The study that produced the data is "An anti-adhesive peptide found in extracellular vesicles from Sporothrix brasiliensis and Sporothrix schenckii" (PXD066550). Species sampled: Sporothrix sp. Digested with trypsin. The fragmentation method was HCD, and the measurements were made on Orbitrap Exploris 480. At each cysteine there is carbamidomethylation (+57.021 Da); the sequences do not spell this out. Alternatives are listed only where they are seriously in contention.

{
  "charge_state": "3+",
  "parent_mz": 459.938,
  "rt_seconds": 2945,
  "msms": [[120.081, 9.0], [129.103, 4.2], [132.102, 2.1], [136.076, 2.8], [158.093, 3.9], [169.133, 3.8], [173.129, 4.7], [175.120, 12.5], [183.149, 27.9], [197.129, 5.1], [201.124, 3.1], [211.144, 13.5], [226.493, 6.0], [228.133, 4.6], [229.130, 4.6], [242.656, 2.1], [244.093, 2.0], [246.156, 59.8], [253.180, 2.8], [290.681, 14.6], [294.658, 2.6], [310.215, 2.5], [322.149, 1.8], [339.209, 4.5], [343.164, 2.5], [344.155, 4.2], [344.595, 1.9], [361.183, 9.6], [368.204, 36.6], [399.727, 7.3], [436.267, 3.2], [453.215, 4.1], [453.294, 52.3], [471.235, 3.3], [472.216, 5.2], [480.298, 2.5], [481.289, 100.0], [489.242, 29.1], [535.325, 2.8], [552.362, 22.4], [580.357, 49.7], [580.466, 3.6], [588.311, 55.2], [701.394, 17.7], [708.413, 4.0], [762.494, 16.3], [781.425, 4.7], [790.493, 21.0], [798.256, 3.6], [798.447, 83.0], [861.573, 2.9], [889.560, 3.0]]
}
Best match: RPNIVPIVQDAR (very strong, 99%)
Modifications: none | Elemental formula: C60H104N20O17 | Calculated monoisotopic mass: 1376.7888 Da | Matched intensity: 91% | From protein: rRNA 2'-O-methyltransferase fibrillarin (NOP1, A0ABP0BS61) | Neutral mass: 1376.792 Da | Stretches of unproven order: R1-N3
Assigned peaks: y1 +R at 175.12; y2 +A at 246.16; y3 +D at 361.18; y4 +Q at 489.24; y5 +V at 588.31; y5^2 at 294.66; y6 +I at 701.39; y7 +P at 798.45; y7^2 at 399.73; b3 +RPN at 368.20; b4 +I at 481.29; b5 +V at 580.36; b5^2 at 290.68; b6^2 +P at 339.21; b7 +I at 790.49; b8 +V at 889.56; y1-NH3 at 158.09; y2-NH3 at 229.13; y3-NH3 at 344.16; y4-H2O at 471.24; y4-NH3 at 472.22; y7-NH3 at 781.43; a4 at 453.29; a5 at 552.36; a7 at 762.49; a8 at 861.57; int. VP-CO at 169.13; int. PI-CO at 183.15; int. VP at 197.13; int. PI at 211.14; int. NI at 228.13; int. QD at 244.09; int. IVP at 310.22; int. VQD at 343.16